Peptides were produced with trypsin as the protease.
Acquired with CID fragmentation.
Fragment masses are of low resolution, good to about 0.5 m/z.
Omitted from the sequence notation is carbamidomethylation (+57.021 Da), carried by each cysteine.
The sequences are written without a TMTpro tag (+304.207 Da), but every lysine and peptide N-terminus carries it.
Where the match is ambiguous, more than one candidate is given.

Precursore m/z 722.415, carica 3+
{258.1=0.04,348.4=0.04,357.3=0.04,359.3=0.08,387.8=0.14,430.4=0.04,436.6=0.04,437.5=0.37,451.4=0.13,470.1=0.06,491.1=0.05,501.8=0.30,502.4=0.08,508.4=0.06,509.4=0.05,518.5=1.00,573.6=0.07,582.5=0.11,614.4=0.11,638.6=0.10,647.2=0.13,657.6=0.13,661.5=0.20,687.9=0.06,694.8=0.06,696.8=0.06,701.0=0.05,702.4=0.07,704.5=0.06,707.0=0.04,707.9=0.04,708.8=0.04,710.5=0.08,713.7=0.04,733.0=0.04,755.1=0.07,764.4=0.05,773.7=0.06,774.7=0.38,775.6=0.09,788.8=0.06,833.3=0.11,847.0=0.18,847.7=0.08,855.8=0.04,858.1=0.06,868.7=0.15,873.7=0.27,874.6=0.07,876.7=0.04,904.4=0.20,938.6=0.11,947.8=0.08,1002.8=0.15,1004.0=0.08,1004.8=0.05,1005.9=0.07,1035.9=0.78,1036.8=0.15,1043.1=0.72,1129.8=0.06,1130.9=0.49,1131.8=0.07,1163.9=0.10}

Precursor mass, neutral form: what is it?
2164.223 Da, i.e. (m/z − 1.00728) × 3.

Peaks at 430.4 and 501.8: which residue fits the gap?
Here the gap is 71.4, a match for alanine (A) with its residue mass of 71.0.

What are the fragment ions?
- 359.3: y3
- 430.4: y4
- 501.8: y5
- 657.6: y7
- 938.6: y10
- 470.1: y10++
- 1035.9: y11
- 518.5: y11++
- 1163.9: y12
- 647.2: y13++
- 696.8: y14++
- 661.5: b4
- 774.7: b5
- 437.5: b6++
- 1002.8: b7
- 1130.9: b8
- 614.4: b9++
- 755.1: b12++
- 833.3: b14++
- 868.7: b15++
- 904.4: b16++
- 947.8: b17++
- 855.8: b6-H2O
- 582.5: y12++ or y6-H2O
- 873.7: b6 or y18++
- 775.6: b5 isotope
- 1004.0: b7 isotope
- 1036.8: y11 isotope
- 1131.8: b8 isotope

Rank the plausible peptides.
DAGLLVEQPPLAGVAASPR (confidence 99%)

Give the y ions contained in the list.
y3, y4, y5, y7, y10, y11, y12, y13 and y14.

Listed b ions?
b4, b5, b6, b7, b8, b9, b12, b14, b15, b16 and b17.